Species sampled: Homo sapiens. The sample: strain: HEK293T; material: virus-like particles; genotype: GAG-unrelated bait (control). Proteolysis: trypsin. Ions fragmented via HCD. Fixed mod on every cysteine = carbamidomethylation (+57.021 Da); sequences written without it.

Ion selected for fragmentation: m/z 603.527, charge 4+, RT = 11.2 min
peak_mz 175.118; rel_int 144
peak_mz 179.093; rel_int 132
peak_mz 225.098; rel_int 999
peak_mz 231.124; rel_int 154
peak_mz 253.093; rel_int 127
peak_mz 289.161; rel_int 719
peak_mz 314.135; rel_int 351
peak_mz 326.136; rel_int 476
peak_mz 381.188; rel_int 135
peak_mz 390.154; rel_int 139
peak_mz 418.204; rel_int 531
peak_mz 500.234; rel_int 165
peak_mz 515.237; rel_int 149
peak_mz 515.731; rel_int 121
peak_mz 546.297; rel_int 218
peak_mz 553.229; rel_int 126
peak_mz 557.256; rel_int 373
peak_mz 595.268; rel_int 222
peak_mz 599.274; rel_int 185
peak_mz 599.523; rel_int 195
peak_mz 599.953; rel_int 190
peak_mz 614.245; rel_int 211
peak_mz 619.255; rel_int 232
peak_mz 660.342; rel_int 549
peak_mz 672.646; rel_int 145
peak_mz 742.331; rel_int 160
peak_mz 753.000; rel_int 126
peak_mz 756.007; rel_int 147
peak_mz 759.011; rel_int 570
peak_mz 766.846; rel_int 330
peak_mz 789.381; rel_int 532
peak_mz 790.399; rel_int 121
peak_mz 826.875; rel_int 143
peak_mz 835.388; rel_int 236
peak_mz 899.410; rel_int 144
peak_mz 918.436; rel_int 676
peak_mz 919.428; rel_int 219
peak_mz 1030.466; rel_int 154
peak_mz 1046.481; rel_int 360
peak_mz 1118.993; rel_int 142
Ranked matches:
1. HSHHDKHEDNKQEENKENR: 99%
Mods: none
Intensity explained: 72%
Cleavages seen: 13 of 18
Species: Homo sapiens
Precursor neutral mass: 2410.079 Da
Peak labels:
y1: 175.12
b2: 225.10
int HD: 253.09
y2: 289.16
int HDK: 381.19
int HHD: 390.15
y3: 418.20
y8-NH3++: 515.24
y4: 546.30
b9-H2O++: 553.23
y13+++: 557.26
precursor-NH3++++: 599.27
precursor-NH3++++ isotope: 599.52
y14+++: 599.95
b5: 614.25
b10++: 619.26
y5: 660.34
b6: 742.33
y12++: 766.85
y6: 789.38
y13-NH3++: 826.88
y13++: 835.39
y14++: 899.41
y7: 918.44
y8: 1046.48
b18++: 1118.99